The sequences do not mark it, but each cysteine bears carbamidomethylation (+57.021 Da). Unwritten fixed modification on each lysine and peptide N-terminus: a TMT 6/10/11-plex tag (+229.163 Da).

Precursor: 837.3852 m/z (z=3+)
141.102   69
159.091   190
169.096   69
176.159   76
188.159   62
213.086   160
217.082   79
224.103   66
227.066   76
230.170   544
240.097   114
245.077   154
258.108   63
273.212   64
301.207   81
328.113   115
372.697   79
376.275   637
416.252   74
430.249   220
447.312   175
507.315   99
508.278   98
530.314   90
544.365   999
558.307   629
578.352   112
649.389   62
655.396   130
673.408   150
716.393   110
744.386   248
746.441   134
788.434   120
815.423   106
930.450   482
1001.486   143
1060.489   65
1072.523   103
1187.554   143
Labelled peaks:
- int(PA-CO), 141.10
- Imm-W, 159.09
- int(PA), 169.10
- int(PD), 213.09
- int(DE-CO), 217.08
- int(DE-H2O), 227.07
- cleaved tag, 230.17
- int(EQ-H2O), 240.10
- int(DE), 245.08
- int(EQ), 258.11
- a1, 273.21
- b1, 301.21
- int(PDD), 328.11
- y1, 376.28
- b2, 430.25
- y2, 447.31
- a3, 530.31
- y3, 544.37
- b3, 558.31
- y4-H2O, 655.40
- y4, 673.41
- a4, 716.39
- b4, 744.39
- y5, 788.43
- b5, 815.42
- b6, 930.45
- b7, 1001.49
- b8, 1072.52
- b9, 1187.55
Best hit: AEQWADAADVS(+79.97)GPDDEPAK (99%)
Modified residues: phosphorylation on S11
Calculated mass: 2509.1416 Da
Matched intensity: 87%
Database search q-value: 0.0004
Species: Homo sapiens

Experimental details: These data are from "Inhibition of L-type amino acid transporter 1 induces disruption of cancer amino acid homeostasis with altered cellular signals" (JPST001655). The specimen is from Homo sapiens. Tryptic phosphopeptides enriched by Fe(III)-IMAC, TMT 10-plex labeled, mixed, high pH C18 fractionated; nano LC-MS/MS on Q Exactive, MS2-based TMT quantitation. Proteins were proteolysed with trypsin. Instrument: Q Exactive.